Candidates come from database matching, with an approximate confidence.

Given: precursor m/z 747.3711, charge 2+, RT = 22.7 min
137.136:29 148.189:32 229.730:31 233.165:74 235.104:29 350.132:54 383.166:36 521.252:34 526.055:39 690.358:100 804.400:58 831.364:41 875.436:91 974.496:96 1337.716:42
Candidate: SFDAVVANPPYSAR, probability 90%
Elemental formula: C67H100N18O21
Calculated monoisotopic mass: 1492.7310 Da
Cleavages seen: 6 of 13
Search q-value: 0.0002
Protein's organism: Eubacterium maltosivorans
Stretches of unproven order: S1-F2, A4-V5, P9-R14
Explained peaks:
b2	235.10
b3	350.13
b7	690.36
b8	804.40
y8	875.44
y9	974.50

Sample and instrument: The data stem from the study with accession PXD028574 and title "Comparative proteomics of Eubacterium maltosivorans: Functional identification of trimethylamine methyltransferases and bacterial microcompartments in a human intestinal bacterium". Origin (species): Eubacterium maltosivorans. Cell pellets were sonicated, reduced (DTT), denatured (urea), alkylated (acrylamide), cleaned up by PAC on speedbeads, trypsin-digested overnight; peptides analysed by nanoLC-MS/MS on an Orbitrap Exploris 480. The sample: material: cells; medium: basal medium with 2.5 g/L peptone and 2.5 g/L yeast extract; time: late exponential phase. The protease used was trypsin. The fragmentation method was HCD, and the measurements were made on Orbitrap Exploris 480.